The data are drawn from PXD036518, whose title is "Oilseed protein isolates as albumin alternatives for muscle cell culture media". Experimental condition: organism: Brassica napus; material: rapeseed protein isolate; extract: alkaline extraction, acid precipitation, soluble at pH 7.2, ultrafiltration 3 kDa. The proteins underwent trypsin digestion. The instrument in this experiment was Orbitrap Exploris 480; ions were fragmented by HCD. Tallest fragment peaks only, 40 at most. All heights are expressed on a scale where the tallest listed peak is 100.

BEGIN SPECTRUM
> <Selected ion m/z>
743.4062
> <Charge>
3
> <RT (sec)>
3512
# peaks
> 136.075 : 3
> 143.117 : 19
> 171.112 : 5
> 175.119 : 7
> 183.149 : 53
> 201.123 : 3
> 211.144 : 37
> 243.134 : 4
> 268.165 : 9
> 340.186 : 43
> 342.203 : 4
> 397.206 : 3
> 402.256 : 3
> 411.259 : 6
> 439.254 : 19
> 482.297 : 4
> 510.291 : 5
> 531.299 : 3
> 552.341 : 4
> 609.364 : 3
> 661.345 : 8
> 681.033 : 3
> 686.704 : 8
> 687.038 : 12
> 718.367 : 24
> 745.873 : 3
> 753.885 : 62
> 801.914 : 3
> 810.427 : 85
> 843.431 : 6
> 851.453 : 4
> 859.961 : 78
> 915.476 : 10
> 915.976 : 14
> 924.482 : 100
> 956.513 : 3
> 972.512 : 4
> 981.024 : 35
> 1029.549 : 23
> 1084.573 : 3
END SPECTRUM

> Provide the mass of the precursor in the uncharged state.
The calculation (m/z − 1.00728) × 3 returns 2227.197 Da.

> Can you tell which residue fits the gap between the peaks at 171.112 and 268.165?
The step is 97.053; proline (P) has residue mass 97.053 and matches it.

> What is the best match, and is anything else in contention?
- GLPLEVIANGYQISLEEARR [high]

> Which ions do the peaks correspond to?
immonium Y at 136.075, a2 at 143.117, b2 at 171.112, y1 at 175.119, LP-CO internal at 183.149, IS internal at 201.123, LP internal at 211.144, LE internal at 243.134, b3 at 268.165, PLE internal at 340.186, LEV internal at 342.203, y3 at 402.256, PLEV internal at 439.254, a5 at 482.297, b5 at 510.291, y4 at 531.299, PLEVI internal at 552.341, b6 at 609.364, y11++ at 661.345, y18+++ at 686.704, y18+++ isotope at 687.038, y12++ at 718.367, y13++ at 753.885, y14-NH3++ at 801.914, y14++ at 810.427, y7-NH3 at 843.431, y15-NH3++ at 851.453, y15++ at 859.961, y16-H2O++ at 915.476, y16-NH3++ at 915.976, y16++ at 924.482, y8-NH3 at 956.513, y17-NH3++ at 972.512, y17++ at 981.024, y18++ at 1029.549, y9-NH3 at 1084.573